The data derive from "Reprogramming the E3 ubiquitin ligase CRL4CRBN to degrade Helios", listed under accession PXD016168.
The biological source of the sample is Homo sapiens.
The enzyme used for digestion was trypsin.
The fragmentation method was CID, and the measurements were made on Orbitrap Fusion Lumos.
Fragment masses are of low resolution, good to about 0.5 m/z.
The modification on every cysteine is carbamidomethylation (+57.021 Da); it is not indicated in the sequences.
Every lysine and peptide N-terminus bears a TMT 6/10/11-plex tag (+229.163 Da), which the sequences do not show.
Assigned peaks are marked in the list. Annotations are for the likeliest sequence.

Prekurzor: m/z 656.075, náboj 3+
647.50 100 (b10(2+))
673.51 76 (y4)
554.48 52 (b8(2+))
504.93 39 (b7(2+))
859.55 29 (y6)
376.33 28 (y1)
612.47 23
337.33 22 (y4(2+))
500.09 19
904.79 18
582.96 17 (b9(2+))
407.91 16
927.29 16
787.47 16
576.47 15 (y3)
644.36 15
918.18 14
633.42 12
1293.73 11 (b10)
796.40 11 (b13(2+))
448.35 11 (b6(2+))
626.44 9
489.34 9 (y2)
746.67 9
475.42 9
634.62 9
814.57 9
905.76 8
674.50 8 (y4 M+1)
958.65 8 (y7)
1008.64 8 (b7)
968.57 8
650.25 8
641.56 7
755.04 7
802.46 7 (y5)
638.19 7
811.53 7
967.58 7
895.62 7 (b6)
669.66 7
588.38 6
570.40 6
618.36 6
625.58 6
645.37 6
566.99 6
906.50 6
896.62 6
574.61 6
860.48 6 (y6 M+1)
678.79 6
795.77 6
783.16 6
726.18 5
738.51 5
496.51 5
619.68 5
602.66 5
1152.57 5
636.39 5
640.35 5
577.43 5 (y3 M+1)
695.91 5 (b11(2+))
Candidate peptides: {"RGEPLILVGEPSIK": "99%"}
Modified residues: only the fixed ones | Bond coverage: 8 of 13 | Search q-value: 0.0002 | Source protein: Breast cancer type 2 susceptibility protein (BRCA2, P51587) | Location: 2273-2286 | Measured neutral mass: 1965.203 Da | Order not shown by the fragments: R1-I6